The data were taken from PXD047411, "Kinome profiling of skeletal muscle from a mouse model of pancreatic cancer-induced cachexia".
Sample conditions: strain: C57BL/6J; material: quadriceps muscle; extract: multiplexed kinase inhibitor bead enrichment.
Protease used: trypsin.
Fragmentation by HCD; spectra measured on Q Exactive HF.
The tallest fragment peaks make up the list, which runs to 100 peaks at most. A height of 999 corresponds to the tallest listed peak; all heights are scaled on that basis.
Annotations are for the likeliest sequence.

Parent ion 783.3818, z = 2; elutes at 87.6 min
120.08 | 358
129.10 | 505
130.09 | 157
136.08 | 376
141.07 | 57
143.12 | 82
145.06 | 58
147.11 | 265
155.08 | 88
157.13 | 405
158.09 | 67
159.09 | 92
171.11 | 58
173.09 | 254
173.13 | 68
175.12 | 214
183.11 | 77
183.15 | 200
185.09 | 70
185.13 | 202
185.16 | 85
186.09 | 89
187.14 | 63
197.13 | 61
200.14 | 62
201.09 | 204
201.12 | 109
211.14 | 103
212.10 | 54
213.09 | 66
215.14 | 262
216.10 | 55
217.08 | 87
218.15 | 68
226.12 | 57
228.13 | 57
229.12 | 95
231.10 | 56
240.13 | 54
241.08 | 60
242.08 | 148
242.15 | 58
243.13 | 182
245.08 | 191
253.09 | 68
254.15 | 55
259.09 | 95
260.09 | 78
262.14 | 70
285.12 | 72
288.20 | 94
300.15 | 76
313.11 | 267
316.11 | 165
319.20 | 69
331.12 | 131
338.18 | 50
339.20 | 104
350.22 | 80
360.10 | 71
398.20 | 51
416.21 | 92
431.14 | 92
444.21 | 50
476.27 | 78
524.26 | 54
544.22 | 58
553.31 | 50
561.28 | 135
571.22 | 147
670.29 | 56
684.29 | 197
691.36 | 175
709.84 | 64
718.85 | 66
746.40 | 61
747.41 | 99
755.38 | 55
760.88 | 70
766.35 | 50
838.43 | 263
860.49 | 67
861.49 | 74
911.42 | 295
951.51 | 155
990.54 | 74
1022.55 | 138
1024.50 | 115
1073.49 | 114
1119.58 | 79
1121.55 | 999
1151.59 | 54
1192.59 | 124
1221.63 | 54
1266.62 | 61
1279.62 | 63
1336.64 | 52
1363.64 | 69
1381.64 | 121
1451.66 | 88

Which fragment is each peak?
- 147.11: y1
- 262.14: y2
- 476.27: y4
- 691.36: y6
- 838.43: y7
- 951.51: y8
- 1022.55: y9
- 1151.59: y10
- 1266.62: y11
- 1381.64: y12
- 185.13: b2
- 300.15: b3
- 544.22: b5
- 129.10: y1-H2O
- 130.09: y1-NH3
- 1363.64: y12-H2O
- 157.13: a2
- 316.11: int. DEA
- 360.10: int. DDE
- 431.14: int. DDEA
- 120.08: immonium F

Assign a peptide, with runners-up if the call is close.
ALDDEALFSQTLDK 0.99